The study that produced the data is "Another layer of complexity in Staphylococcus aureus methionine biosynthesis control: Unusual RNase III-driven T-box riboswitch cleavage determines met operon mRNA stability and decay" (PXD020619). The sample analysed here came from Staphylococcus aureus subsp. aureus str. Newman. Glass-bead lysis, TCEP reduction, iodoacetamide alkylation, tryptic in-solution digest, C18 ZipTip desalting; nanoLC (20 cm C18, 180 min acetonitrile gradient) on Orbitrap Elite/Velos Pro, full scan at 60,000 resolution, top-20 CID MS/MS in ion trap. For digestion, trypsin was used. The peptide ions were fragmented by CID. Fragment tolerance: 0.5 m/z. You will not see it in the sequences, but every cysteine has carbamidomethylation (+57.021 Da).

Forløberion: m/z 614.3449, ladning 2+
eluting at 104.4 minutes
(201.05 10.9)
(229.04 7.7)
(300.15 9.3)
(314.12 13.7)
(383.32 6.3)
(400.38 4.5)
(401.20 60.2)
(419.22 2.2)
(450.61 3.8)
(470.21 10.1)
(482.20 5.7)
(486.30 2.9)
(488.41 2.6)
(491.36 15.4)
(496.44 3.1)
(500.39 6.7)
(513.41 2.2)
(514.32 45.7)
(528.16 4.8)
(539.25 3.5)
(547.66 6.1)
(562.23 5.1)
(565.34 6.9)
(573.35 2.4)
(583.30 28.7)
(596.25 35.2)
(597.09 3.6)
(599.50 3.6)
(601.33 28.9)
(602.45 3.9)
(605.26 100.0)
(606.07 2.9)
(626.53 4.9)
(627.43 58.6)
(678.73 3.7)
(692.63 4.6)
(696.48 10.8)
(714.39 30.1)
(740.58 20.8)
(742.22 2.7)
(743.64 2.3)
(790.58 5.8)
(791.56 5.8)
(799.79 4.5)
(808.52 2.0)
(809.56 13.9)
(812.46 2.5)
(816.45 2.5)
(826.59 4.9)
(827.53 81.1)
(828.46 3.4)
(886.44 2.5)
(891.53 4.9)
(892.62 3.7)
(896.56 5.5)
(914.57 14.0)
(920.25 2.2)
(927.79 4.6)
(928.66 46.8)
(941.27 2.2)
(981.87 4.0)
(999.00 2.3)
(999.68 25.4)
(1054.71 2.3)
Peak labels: a2 = 201.05; b3 = 300.15; y2 = 314.12; y3 or b4 = 401.20; b5-H2O = 470.21; b5 = 488.41; y9-H2O^2 = 491.36; y9^2 = 500.39; y4 = 514.32; a6 = 573.35; b6-H2O = 583.30; b6 = 601.33; b6 13C = 602.45; precursor-H2O^2 = 605.26; y5 = 627.43; b7-H2O = 696.48; b7 = 714.39; y6 = 740.58; b8-H2O or y7-H2O = 809.56; y7 = 827.53; y7 13C = 828.46; b9-H2O = 896.56; b9 = 914.57; y8 = 928.66; y9 = 999.68
Proposed peptide: DLATSLIISER(+10.01)
Est. probability: 99%
Cleavages seen: 7 of 10; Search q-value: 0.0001; Protein: Large ribosomal subunit protein bL17 (rplQ, A6QJ65); Protein's organism: Staphylococcus aureus; Observed mass: 1226.675 Da; Residues whose order the peaks leave open: D1-L2, I8-S9, E10-R11